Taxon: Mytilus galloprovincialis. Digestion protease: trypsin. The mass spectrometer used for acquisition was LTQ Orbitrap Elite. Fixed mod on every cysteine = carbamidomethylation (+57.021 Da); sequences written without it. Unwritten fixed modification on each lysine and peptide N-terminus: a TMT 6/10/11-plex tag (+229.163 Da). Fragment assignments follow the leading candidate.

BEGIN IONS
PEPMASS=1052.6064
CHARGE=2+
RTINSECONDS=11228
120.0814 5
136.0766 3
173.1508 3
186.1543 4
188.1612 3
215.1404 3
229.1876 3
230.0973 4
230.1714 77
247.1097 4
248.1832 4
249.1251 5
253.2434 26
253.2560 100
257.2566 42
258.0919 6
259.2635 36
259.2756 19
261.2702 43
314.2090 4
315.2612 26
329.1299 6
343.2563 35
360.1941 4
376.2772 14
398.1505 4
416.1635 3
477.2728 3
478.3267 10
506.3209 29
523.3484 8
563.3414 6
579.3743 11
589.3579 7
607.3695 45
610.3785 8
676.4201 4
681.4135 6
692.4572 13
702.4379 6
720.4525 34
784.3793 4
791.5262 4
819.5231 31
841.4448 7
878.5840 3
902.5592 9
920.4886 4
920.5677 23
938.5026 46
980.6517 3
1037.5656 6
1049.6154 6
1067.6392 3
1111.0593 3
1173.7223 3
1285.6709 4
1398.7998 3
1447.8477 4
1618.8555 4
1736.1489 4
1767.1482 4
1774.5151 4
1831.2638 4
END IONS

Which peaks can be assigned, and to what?
  376.2772 y1
  523.3484 y2
  610.3785 y3
  681.4135 y4
  841.4448 y5
  938.5026 y6
  1037.5656 y7
  1285.6709 y9
  343.2563 b1
  506.3209 b2
  607.3695 b3
  720.4525 b4
  819.5231 b5
  920.5677 b6
  1067.6392 b7
  920.4886 y6-H2O
  589.3579 b3-H2O
  702.4379 b4-H2O
  902.5592 b6-H2O
  1049.6154 b7-H2O
  315.2612 a1
  478.3267 a2
  579.3743 a3
  692.4572 a4
  791.5262 a5
  215.1404 int(TL)
  230.0973 int(PC-CO)
  249.1251 int(TF)
  258.0919 int(PC)
  314.2090 int(TLV)
  329.1299 int(PCA)
  416.1635 int(PCAS)
  477.2728 int(YTLV)
  120.0814 imm(F)
  136.0766 imm(Y)
  230.1714 whole tag

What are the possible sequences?
LYTLVTFVPCASFK
Certainty: firm, 99%
Runners-up: none

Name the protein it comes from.
Large ribosomal subunit protein eL31 (MGAL_10B028372, A0A8B6EU41), residues 102 to 115 (other genes whose proteins hold it: 1).